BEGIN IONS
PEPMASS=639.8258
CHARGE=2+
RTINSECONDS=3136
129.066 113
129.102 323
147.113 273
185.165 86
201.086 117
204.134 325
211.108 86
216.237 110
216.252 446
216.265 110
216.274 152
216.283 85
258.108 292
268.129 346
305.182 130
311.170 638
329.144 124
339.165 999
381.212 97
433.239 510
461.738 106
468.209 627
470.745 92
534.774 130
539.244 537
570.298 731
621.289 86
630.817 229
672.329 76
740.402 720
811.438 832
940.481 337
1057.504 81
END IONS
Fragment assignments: {"147.113": "y1 +K", "204.134": "y2 +G", "305.182": "y3 +T", "433.239": "y5 +GA", "570.298": "y6 +H", "740.402": "y8 +VA", "811.438": "y9 +A", "940.481": "y10 +E", "470.745": "y10²⁺", "534.774": "y12²⁺ +GA", "211.108": "b2 +[Gln->pyro-Glu]-QV", "268.129": "b3 +G", "339.165": "b4 +A", "468.209": "b5 +E", "539.244": "b6 +A", "129.102": "y1-H2O", "461.738": "y10-H2O²⁺", "621.289": "b7-NH3", "1057.504": "b12-H2O", "311.170": "a4", "630.817": "p-H2O²⁺", "129.066": "int GA", "201.086": "int AE", "258.108": "int GAE", "329.144": "int GAEA"}
Potential peptides:
#1 [Gln->pyro-Glu]-QVGAEAVAHGATGK (almost certain, 99%)
Mods: cyclisation to pyroglutamate on the N-terminus
Calculated mass: 1277.6364 Da
Error: +0.5 ppm
Explained intensity: 88%
Source protein: Argininosuccinate synthase (argG, B9LA09)
Observed mass: 1277.637 Da

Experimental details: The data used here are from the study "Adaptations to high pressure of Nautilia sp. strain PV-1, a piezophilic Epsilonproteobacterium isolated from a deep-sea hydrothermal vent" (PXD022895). The origin of the sample is Nautilia sp. PV-1. Sample details: strain: PV-1; material: cells; genome: NZ_CP026530. Protease for the digest: trypsin. Data acquired on Q Exactive HF.